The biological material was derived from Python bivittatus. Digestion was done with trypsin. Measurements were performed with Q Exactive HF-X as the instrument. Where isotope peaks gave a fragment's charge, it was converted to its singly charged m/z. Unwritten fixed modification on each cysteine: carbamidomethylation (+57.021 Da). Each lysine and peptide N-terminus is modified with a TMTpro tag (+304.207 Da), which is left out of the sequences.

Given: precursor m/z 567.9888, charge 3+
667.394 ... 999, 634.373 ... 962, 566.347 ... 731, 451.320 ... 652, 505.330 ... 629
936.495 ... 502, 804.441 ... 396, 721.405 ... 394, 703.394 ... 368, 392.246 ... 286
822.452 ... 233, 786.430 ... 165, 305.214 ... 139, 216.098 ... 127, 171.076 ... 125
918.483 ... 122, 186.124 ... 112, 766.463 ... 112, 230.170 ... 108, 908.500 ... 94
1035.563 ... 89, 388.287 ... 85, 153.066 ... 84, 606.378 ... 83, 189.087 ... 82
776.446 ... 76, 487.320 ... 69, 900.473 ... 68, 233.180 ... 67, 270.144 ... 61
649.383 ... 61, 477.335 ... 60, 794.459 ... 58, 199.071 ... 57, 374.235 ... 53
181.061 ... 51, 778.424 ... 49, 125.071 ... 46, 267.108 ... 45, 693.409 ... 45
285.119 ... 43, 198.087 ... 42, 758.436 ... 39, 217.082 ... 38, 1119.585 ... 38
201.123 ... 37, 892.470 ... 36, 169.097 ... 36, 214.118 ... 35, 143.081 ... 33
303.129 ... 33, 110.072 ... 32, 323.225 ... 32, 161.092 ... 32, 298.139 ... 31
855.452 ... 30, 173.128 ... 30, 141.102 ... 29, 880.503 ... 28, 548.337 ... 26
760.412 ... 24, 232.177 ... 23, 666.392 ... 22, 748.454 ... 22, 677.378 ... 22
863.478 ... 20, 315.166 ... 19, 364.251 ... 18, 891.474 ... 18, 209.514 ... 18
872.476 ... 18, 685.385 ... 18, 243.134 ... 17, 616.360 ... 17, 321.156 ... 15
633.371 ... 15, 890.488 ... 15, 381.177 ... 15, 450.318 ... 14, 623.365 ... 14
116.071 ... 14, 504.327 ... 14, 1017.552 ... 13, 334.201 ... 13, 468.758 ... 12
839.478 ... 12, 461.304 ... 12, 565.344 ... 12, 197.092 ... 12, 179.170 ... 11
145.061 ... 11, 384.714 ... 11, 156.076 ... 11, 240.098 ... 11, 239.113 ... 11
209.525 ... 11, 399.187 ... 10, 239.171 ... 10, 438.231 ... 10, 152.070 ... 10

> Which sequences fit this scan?
SLESTNVTDK
Confidence in the match: almost certain, 99%

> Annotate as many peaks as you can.
451.320: y1 +K
566.347: y2 +D
667.394: y3 +T
334.201: y3(2+)
766.463: y4 +V
880.503: y5 +N
392.246: b1 +S
505.330: b2 +L
634.373: b3 +E
721.405: b4 +S
822.452: b5 +T
936.495: b6 +N
1035.563: b7 +V
548.337: y2-18
649.383: y3-18
748.454: y4-18
863.478: y5-17
487.320: b2-18
616.360: b3-18
703.394: b4-18
804.441: b5-18
918.483: b6-18
1017.552: b7-18
1119.585: b8-17
364.251: a1
477.335: a2
606.378: a3
693.409: a4
794.459: a5
908.500: a6
161.092: ST-28 internal
171.076: ST-18 internal
173.128: VT-28 internal
186.124: NV-28 internal
189.087: ST internal
198.087: TN-18 internal
199.071: ES-18 internal
201.123: VT internal
214.118: NV internal
216.098: TN internal
217.082: ES internal
243.134: LE internal
285.119: STN-18 internal
303.129: STN internal
315.166: TNV internal
305.214: intact tag